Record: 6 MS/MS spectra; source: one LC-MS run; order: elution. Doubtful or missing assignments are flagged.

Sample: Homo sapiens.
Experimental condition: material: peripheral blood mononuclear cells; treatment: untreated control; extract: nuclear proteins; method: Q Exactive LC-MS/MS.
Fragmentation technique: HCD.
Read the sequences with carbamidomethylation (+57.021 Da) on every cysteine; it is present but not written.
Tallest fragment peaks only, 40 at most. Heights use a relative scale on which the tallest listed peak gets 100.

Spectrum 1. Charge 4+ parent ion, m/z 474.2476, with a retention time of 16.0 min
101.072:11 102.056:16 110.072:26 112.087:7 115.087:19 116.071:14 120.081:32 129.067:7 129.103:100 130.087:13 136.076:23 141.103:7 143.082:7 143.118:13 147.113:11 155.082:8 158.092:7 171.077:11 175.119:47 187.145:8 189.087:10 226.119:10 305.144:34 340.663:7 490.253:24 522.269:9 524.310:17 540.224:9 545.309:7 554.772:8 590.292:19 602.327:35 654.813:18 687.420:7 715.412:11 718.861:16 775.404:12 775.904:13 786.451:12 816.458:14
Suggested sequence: TDKLKEAETRAEFAER (almost certain)
Interpreted peaks:
102.056,imm E
112.087,imm R-NH3
120.081,imm F
158.092,y1-NH3
175.119,y1
189.087,a2
490.253,y8++
522.269,y4
554.772,y9++
590.292,y10++
654.813,y11++
718.861,y12++
775.404,y13++
775.904,y13++ M+1

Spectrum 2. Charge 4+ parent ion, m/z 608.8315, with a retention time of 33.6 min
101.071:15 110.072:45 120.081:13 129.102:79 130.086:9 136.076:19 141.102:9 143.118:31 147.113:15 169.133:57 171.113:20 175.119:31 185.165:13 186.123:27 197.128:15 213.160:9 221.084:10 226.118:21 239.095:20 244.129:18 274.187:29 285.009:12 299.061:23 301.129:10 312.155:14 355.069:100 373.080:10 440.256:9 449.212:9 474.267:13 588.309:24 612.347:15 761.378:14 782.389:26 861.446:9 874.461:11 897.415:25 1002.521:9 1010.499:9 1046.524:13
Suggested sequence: PVDKIVLQKYHTIN[+0.9840]GHNAEVR (almost certain)
Interpreted peaks:
101.071,imm Q
110.072,imm H
136.076,imm Y
169.133,a2
175.119,y1
197.128,b2
274.187,y2
312.155,b3
449.212,y8++
474.267,y4
588.309,y5
761.378,y13-H2O++
782.389,y7
897.415,y8
1010.499,y9

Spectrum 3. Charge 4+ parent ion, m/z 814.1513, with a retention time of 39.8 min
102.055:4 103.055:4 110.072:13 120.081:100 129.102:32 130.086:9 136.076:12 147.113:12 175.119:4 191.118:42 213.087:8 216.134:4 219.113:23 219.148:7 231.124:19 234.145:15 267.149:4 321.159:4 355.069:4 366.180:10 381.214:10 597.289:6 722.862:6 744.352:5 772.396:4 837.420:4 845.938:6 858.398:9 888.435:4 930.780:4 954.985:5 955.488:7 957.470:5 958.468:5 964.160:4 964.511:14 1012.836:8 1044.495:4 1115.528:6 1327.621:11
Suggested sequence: AFFVQTCREEHKKKHPDASVNFSEFSK (highly likely)
Interpreted peaks:
102.055,imm E
110.072,imm H
120.081,imm F
129.102,y1-H2O
130.086,y1-NH3
147.113,y1
191.118,a2
213.087,int. PD
216.134,y2-H2O
219.113,b2
234.145,y2
366.180,b3
381.214,y3
597.289,y5
722.862,y24++++
744.352,y6
837.420,b21+++
858.398,y7
954.985,b15-H2O++
955.488,b15-NH3++
957.470,y8
958.468,b24+++
1044.495,y9
1115.528,y10
1327.621,y12

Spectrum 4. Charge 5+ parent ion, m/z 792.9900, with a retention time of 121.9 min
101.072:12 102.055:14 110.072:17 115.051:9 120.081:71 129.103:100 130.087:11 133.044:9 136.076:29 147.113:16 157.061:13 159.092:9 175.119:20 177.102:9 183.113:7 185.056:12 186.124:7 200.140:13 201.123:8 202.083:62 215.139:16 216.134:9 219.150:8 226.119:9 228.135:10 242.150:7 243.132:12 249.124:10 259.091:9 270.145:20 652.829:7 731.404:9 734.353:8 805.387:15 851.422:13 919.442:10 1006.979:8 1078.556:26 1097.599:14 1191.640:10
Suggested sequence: SNIEEFAEGSKINASKNQQDDGKMFIGGLSWDTSKK as its M+1 isotope (about even)
Interpreted peaks:
101.072,imm Q
102.055,imm E
120.081,imm F
129.103,y1-H2O
130.087,y1-NH3
147.113,y1
159.092,imm W
185.056,b2-NH3
202.083,b2
228.135,int. IGG
851.422,y7
1078.556,y10
1191.640,y11

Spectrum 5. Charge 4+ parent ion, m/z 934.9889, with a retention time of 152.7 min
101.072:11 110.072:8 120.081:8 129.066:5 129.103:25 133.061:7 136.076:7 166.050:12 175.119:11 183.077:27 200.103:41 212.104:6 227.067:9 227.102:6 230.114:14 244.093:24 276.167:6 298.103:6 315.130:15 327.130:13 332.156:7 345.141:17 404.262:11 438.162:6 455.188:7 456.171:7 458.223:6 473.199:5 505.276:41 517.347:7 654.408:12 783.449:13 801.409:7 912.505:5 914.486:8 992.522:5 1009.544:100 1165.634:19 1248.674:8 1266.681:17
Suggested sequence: AQDQTQDTQLITVDEKLDITTLTGVPEEHIKTR (highly likely)
Interpreted peaks:
101.072,imm Q
110.072,imm H
175.119,y1
183.077,b2-NH3
200.103,b2
212.104,int. QT-H2O
227.102,int. PE
230.114,int. QT
244.093,int. QD
276.167,y2
298.103,b3-NH3
315.130,b3
327.130,int. DQT-H2O
345.141,int. DQT
404.262,y3
458.223,int. DTQL
473.199,int. QDQT
505.276,y8++
517.347,y4
654.408,y5
783.449,y6
992.522,y8-NH3
1009.544,y8
1165.634,y10
1248.674,y11-H2O
1266.681,y11

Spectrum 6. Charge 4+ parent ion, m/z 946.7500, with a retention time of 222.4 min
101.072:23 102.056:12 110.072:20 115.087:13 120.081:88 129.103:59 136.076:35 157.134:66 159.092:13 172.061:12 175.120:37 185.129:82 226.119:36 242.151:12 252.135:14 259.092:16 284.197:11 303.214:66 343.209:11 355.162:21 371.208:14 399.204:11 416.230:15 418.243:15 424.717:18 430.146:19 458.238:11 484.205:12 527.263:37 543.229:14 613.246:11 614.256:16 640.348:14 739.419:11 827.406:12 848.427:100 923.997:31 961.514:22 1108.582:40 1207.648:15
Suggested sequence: ALVPQEEELDDQKIQVTPPGFQLVFLPFADDKR as its M+1 isotope (highly likely)
Interpreted peaks:
101.072,imm Q
102.056,imm E
120.081,imm F
157.134,a2
175.120,y1
185.129,b2
226.119,int. PQ
242.151,int. IQ
252.135,int. PPG
259.092,int. EE
284.197,b3
303.214,y2
355.162,int. PQE
399.204,int. PPGF
418.243,y3
424.717,y7++
484.205,int. PQEE
527.263,int. PPGFQ
613.246,int. PQEEE
640.348,int. PPGFQL
848.427,y7
923.997,y16++
961.514,y8
1108.582,y9
1207.648,y10